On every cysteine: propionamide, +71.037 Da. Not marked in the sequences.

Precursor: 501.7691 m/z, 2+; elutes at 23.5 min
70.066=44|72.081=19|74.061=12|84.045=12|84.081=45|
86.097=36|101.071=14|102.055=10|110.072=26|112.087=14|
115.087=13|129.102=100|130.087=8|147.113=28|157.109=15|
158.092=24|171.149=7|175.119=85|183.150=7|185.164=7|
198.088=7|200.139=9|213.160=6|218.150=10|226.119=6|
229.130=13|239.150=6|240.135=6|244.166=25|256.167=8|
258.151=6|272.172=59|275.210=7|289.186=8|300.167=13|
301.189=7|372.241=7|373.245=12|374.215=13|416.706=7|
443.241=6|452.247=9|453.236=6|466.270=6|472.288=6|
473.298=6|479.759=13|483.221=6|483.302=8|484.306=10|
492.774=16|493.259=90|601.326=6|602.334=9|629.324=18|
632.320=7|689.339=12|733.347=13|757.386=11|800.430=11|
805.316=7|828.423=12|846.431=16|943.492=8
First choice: RLTEEQAR
Assignment confidence: fair
Alternative assignments: RITEEQAR (speculative)
Mass alone cannot separate the I and L versions.
Fragment ions (top candidate):
493.259  parent-NH3²⁺
175.119  y1
86.097  L/I immonium
158.092  y1-NH3
629.324  b5
846.431  y7
157.109  y1-H2O
112.087  R-NH3 immonium
101.071  Q immonium
229.130  y2-NH3
733.347  y6
374.215  y3
74.061  T immonium
84.045  E-H2O immonium
828.423  b7
757.386  b6
800.430  a7
102.055  E immonium
601.326  a5

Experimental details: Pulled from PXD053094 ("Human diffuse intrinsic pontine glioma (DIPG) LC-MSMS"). The sample was obtained from Homo sapiens. Sample details: material: anti-Flag immunoprecipitate from whole-cell lysate; extract: Flag affinity pull-down, SDS-PAGE gel bands. Proteins were digested with trypsin. Peptides were fragmented with HCD and the spectra were recorded on Q Exactive HF.